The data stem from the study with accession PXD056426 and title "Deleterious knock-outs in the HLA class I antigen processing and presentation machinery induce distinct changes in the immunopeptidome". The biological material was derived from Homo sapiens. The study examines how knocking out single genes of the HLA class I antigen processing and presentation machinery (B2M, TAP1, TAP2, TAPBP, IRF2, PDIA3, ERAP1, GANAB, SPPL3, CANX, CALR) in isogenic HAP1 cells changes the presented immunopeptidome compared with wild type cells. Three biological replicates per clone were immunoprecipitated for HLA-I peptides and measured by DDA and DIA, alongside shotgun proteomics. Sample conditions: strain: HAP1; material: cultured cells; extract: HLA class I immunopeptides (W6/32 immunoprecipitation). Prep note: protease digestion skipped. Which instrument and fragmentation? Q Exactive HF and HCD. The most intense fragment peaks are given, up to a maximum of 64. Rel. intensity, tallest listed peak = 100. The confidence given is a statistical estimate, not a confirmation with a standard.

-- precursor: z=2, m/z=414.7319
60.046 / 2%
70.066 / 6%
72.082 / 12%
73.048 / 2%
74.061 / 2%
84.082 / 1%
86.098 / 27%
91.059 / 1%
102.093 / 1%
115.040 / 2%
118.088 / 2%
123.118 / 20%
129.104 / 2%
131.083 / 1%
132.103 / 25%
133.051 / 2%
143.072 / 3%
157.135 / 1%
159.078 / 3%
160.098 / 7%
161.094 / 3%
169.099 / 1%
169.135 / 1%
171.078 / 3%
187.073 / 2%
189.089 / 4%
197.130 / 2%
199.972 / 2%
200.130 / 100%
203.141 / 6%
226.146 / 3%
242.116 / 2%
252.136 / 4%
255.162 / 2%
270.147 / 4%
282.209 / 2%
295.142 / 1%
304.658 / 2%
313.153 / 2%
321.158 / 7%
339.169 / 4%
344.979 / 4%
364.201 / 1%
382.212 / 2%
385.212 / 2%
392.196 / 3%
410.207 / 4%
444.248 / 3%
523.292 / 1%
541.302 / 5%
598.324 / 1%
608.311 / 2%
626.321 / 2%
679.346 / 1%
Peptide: TSVPPGSAL (confidence 99%)
PTMs: none
Elemental formula: C36H61N9O13
Monoisotopic mass: 827.4389 Da
Precursor error: +12.5 ppm
Cleavages seen: 5 of 8
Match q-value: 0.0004
Measured neutral mass: 827.449 Da
Ions assigned: {"132.103": "y1 +L", "203.141": "y2 +A", "444.248": "y5 +PGS", "541.302": "y6 +P", "189.089": "b2 +TS", "385.212": "b4 +VP", "626.321": "b7 +PGS", "523.292": "y6-18", "171.078": "b2-18", "270.147": "b3-18", "608.311": "b7-18", "679.346": "b8-18", "74.061": "a1", "161.094": "a2", "598.324": "a7", "242.116": "internal PGS", "252.136": "internal PPG", "313.153": "internal PGSA", "339.169": "internal PPGS", "410.207": "internal PPGSA", "60.046": "immonium S", "70.066": "immonium P", "72.082": "immonium V", "86.098": "immonium L/I"}